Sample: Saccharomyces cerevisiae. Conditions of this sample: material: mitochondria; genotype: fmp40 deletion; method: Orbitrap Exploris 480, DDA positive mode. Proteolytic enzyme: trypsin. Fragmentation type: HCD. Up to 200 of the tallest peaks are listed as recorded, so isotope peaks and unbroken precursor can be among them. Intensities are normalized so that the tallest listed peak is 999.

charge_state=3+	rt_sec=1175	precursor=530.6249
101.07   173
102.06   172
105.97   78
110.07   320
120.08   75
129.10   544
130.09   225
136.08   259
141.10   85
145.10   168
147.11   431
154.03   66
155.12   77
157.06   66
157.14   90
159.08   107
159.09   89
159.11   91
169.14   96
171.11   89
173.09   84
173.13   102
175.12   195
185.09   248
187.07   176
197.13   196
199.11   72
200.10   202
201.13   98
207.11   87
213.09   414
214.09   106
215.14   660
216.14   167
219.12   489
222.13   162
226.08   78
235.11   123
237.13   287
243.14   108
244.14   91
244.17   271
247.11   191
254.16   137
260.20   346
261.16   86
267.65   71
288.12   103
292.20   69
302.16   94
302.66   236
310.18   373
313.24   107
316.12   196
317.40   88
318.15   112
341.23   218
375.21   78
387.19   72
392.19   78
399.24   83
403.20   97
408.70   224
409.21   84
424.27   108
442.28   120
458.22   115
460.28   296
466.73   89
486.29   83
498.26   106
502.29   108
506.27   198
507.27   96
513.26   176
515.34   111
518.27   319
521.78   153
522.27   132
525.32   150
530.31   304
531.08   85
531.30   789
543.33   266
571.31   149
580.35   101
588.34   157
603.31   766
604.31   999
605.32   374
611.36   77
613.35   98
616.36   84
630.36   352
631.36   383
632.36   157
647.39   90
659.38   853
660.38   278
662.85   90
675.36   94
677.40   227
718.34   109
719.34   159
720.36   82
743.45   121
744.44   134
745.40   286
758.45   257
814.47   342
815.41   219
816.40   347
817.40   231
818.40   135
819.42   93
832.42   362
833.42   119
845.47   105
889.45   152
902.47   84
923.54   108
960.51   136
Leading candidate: RAITTSN(+0.98)SVAQAELK (prob. 0.99)
Calculated mass: 1588.8420 Da; Explained intensity: 25%; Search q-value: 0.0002; Protein's organism: Saccharomyces cerevisiae; Precursor neutral mass: 1588.853 Da
Peaks accounted for:
| m/z | ion |
|---|---|
| 659.38 | y6 |
| 129.10 | y1-H2O |
| 147.11 | y1 |
| 832.42 | b8 |
| 630.36 | b6 |
| 260.20 | y2 |
| 460.28 | y4 |
| 660.38 | y6 iso1 |
| 543.33 | b5 |
| 758.45 | y7 |
| 130.09 | y1-NH3 |
| 341.23 | b3 |
| 101.07 | imm. Q |
| 102.06 | imm. E |
| 588.34 | y5 |
| 525.32 | b5-H2O |
| 571.31 | y5-NH3 |
| 960.51 | y9 |
| 442.28 | b4 |
| 833.42 | b8 iso1 |
| 424.27 | b4-H2O |
| 313.24 | a3 |